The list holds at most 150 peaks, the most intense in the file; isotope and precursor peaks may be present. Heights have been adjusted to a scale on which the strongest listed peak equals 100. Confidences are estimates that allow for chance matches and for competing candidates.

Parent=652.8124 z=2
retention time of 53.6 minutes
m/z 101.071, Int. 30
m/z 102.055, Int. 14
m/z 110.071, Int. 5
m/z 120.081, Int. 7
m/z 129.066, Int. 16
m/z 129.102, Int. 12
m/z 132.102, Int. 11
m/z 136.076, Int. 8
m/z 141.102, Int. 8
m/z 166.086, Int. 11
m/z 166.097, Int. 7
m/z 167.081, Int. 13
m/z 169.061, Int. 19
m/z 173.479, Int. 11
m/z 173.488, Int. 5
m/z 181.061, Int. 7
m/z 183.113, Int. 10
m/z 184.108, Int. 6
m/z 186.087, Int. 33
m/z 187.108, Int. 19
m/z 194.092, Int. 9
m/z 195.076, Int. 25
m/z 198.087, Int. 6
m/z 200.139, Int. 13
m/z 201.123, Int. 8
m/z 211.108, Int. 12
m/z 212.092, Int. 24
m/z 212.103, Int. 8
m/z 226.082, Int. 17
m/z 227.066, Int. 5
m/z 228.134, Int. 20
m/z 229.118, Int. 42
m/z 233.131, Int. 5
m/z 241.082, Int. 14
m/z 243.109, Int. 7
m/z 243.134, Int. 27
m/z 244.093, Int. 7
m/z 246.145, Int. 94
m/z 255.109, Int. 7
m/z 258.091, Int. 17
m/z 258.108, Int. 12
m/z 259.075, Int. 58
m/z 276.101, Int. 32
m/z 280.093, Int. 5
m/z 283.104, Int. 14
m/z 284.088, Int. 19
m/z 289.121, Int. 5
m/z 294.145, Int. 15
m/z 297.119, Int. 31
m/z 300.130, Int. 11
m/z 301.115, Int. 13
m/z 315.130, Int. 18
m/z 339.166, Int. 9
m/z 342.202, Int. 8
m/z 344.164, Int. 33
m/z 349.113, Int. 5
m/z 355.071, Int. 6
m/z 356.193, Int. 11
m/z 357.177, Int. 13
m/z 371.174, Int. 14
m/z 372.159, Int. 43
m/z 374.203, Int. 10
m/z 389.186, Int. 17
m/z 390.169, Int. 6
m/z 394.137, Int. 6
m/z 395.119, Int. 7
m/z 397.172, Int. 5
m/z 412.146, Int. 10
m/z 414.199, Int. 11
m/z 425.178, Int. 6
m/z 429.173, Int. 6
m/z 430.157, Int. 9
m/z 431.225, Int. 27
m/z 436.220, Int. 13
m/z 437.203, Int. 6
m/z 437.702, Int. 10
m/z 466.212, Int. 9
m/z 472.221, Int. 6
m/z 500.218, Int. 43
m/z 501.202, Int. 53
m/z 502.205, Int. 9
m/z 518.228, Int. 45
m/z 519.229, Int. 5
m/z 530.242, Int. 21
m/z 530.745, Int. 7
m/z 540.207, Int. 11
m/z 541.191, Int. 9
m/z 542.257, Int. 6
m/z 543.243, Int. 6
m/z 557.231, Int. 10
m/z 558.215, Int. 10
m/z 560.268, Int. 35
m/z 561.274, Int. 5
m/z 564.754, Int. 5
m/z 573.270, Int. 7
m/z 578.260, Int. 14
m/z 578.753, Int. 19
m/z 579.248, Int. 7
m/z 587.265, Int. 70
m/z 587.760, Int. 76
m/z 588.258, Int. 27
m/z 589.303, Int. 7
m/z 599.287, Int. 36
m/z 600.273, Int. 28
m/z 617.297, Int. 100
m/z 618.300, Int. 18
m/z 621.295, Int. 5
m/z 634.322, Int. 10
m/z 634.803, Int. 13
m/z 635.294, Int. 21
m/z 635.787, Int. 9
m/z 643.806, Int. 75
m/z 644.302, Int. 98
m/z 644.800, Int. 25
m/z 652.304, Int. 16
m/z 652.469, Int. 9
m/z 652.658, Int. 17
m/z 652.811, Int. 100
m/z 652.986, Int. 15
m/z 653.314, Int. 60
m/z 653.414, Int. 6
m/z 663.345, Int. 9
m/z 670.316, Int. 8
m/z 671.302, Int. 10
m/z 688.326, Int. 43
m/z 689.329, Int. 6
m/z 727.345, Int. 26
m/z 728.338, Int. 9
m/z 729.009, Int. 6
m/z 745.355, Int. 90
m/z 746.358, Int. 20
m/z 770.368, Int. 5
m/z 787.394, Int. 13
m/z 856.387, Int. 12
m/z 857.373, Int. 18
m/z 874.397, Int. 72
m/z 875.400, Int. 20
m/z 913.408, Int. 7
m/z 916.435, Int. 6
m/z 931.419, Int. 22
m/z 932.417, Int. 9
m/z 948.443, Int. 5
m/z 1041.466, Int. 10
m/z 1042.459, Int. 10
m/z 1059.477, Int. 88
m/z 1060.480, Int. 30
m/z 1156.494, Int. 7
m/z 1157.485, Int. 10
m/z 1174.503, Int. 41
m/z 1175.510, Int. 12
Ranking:
1. QM[Oxidation]IEVQEGQNL (99%)
Formula: C53H89N15O21S; Error: +1.9 ppm; Precursor neutral mass: 1303.610 Da; Residues whose order the peaks leave open: Q1-M2
Fragment matches: a1+ at 101.071 | E immonium at 102.055 | y1+ at 132.102 | GQ internal at 186.087 | b2-CH4SO+ at 212.103 | y2-H2O+ at 228.134 | y2-NH3+ at 229.118 | QN internal at 243.109 | IE internal at 243.134 | y2+ at 246.145 | b2-H2O+ at 258.091 | QE internal at 258.108 | b2-NH3+ at 259.075 | b2+ at 276.101 | QEG-H2O internal at 297.119 | GQN internal at 300.130 | QEG internal at 315.130 | IEV internal at 342.202 | y3-H2O+ at 356.193 | y3-NH3+ at 357.177 | b3-H2O+ at 371.174 | b3-NH3+ at 372.159 | y3+ at 374.203 | b3+ at 389.186 | M[Oxidation]IE internal at 390.169 | y4-NH3+ at 414.199 | EGQN internal at 429.173 | y4+ at 431.225 | b4-H2O+ at 500.218 | b4-NH3+ at 501.202 | b4-NH3+ isotope at 502.205 | b4+ at 518.228 | b4+ isotope at 519.229 | y5-H2O+ at 542.257 | y5-NH3+ at 543.243 | y5+ at 560.268 | y5+ isotope at 561.274 | a5+ at 589.303 | b5-H2O+ at 599.287 | b5-NH3+ at 600.273 | b5+ at 617.297 | b5+ isotope at 618.300 | prec-H2O++ at 643.806 | prec-NH3++ at 644.302 | prec-NH3++ isotope at 644.800 | prec++ at 652.811 | prec++ isotope at 653.314 | y6-H2O+ at 670.316 | y6-NH3+ at 671.302 | y6+ at 688.326 | y6+ isotope at 689.329 | b6-H2O+ at 727.345 | b6+ at 745.355 | b6+ isotope at 746.358 | y7-NH3+ at 770.368 | y7+ at 787.394 | b7-H2O+ at 856.387 | b7-NH3+ at 857.373 | b7+ at 874.397 | b7+ isotope at 875.400 | b8-H2O+ at 913.408 | y8+ at 916.435 | b8+ at 931.419 | b8+ isotope at 932.417 | b9-H2O+ at 1041.466 | b9+ at 1059.477 | b9+ isotope at 1060.480 | b10-NH3+ at 1156.494

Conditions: The specimen is from Homo sapiens. Experimental condition: run type: fraction series; strain: SK-N-MC expressing HLA-A*02:01; material: cells; health: Ewing sarcoma; treatment: interferon gamma; dose: 100 IU/mL; time: 24 h; extract: HLA class I peptides (bb7.2 immunoprecipitation); fraction: 6. Enzyme field: none; sample not digested. The instrument in this experiment was Orbitrap Fusion; ions were fragmented by HCD.